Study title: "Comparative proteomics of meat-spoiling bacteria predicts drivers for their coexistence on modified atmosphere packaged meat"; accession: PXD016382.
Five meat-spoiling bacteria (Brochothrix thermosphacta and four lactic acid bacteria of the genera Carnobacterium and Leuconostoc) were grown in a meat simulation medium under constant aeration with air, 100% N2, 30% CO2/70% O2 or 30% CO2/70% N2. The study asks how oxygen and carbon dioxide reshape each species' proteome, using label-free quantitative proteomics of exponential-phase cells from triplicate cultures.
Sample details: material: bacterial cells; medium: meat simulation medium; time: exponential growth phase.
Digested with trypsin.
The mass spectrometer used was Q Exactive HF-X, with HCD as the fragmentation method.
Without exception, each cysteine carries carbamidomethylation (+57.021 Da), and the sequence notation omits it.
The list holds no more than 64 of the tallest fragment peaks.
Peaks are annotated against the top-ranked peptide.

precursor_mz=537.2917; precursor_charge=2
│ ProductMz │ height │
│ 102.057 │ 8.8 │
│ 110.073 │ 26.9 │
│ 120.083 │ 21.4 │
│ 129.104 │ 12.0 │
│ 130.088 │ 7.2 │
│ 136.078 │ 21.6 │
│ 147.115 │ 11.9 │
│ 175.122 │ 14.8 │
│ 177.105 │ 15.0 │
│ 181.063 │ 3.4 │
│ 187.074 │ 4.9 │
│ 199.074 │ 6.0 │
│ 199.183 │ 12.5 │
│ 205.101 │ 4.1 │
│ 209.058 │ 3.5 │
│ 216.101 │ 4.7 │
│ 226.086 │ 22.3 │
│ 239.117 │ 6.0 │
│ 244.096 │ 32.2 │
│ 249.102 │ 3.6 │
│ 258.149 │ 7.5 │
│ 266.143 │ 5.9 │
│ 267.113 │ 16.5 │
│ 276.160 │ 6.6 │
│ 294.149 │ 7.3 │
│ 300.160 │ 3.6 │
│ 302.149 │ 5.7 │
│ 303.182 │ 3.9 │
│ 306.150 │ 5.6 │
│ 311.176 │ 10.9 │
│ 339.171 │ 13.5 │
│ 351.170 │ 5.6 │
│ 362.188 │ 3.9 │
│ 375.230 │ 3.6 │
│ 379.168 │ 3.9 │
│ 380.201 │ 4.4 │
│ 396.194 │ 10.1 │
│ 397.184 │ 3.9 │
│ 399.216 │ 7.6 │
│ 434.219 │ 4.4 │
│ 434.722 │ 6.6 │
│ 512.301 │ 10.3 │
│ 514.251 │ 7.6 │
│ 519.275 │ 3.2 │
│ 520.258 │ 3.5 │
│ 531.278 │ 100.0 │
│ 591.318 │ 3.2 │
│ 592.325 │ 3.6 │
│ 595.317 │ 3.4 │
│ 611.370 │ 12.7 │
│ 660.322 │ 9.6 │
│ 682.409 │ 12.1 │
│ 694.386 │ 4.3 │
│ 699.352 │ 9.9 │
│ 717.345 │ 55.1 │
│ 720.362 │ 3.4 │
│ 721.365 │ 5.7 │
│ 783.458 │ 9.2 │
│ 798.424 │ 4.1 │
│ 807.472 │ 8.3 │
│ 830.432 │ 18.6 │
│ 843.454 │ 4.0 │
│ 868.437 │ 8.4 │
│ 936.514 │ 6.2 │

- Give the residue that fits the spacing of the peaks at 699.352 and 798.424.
  The interval measures 99.072 and matches valine (V), residue mass 99.068.

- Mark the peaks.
  y1 +K: 147.115
y2 +E: 276.160
y3 +V: 375.230
y5 +GY: 595.317
y6 +V: 694.386
y7 +I: 807.472
y8 +E: 936.514
b2 +HE: 267.113
b3 +I: 380.201
b6 +VGY: 699.352
b7 +V: 798.424
y1-H2O: 129.104
y1-NH3: 130.088
y2-H2O: 258.149
b2-H2O: 249.102
b3-H2O: 362.188
a2: 239.117
immonium E: 102.057
immonium H: 110.073
immonium Y: 136.078

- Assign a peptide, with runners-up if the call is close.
  HEIVGYVEK [secure, 99%]
Probably mixed in: ENLGEPMQR (2+), giving y1 175.122, b2 244.096, y2 303.182, y4 531.278, y5 660.322, y6 717.345, y7 830.432